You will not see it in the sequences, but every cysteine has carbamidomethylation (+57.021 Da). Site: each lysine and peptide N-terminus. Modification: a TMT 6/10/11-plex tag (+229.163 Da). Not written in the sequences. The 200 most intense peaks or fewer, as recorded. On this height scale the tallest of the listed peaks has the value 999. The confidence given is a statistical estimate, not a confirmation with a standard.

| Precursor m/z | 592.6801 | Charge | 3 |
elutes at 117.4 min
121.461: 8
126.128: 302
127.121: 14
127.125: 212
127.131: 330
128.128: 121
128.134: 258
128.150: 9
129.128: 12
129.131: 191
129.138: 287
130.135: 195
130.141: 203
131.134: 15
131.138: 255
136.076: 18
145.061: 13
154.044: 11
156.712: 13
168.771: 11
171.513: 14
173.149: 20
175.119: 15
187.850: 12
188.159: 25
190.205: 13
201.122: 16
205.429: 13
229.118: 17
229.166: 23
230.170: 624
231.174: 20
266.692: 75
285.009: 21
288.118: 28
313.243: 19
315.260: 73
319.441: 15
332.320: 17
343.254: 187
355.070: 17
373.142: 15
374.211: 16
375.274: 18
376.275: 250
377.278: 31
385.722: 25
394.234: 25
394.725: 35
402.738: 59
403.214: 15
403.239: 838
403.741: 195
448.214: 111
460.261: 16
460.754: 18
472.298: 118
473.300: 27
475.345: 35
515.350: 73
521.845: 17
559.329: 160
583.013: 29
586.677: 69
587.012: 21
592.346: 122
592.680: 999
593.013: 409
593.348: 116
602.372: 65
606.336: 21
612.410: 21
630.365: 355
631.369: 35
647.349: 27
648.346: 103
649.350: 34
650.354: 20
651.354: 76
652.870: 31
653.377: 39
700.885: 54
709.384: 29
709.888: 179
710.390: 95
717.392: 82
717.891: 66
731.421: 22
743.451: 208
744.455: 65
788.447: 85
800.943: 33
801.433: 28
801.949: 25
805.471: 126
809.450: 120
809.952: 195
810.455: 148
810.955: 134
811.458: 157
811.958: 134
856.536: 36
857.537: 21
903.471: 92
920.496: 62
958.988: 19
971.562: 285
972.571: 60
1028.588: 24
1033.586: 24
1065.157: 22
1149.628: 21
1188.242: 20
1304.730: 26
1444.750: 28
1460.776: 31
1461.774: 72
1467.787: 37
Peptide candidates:
  IESALLDGSERK - near certain, 99%
Modified residues: only the fixed ones
Monoisotopic mass: 1775.0195 Da
Error: -0.6 ppm
Matched intensity: 77%
Bond coverage: 10 of 11
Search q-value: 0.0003
Peak labels: 376.275 (y1) | 266.692 (y2^2) | 805.471 (y5) | 403.239 (y5^2) | 920.496 (y6) | 460.754 (y6^2) | 1033.586 (y7) | 1304.730 (y10) | 652.870 (y10^2) | 717.392 (y11^2) | 343.254 (b1) | 472.298 (b2) | 559.329 (b3) | 630.365 (b4) | 743.451 (b5) | 856.536 (b6) | 971.562 (b7) | 1028.588 (b8) | 700.885 (b11^2) | 515.350 (y2-NH3) | 731.421 (y4-NH3) | 788.447 (y5-NH3) | 394.234 (y5-H2O^2) | 394.725 (y5-NH3^2) | 903.471 (y6-NH3) | 315.260 (a1) | 602.372 (a4) | 586.677 (prec-H2O^3) | 592.680 (prec^3) | 145.061 (int. GS) | 201.122 (int. LD-CO) | 229.118 (int. LD) | 288.118 (int. ESA) | 230.170 (cleaved tag) | 126.128 (reporter) | 127.121 (reporter) | 127.125 (reporter) | 127.131 (reporter) | 128.128 (reporter) | 128.134 (reporter) | 129.128 (reporter) | 129.131 (reporter) | 129.138 (reporter) | 130.135 (reporter) | 130.141 (reporter) | 131.134 (reporter) | 131.138 (reporter) | 231.174 (cleaved tag iso1) | 377.278 (y1 iso1) | 403.741 (y5^2 iso1) | 473.300 (b2 iso1) | 587.012 (prec-H2O^3 iso1) | 593.013 (prec^3 iso1) | 593.348 (prec^3 iso2) | 631.369 (b4 iso1) | 653.377 (y10^2 iso1) | 717.891 (y11^2 iso1) | 744.455 (b5 iso1) | 857.537 (b6 iso1) | 972.571 (b7 iso1)

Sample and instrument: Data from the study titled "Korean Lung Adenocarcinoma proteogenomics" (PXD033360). The sample originates from Homo sapiens. The sample: material: lung tissue; clinical group: never-smoker lung adenocarcinoma without EGFR or ALK alteration; extract: tryptic peptides, high-pH reversed-phase fraction, global proteome; fraction: 12. The proteins had been digested by trypsin. Setup: Q Exactive, HCD.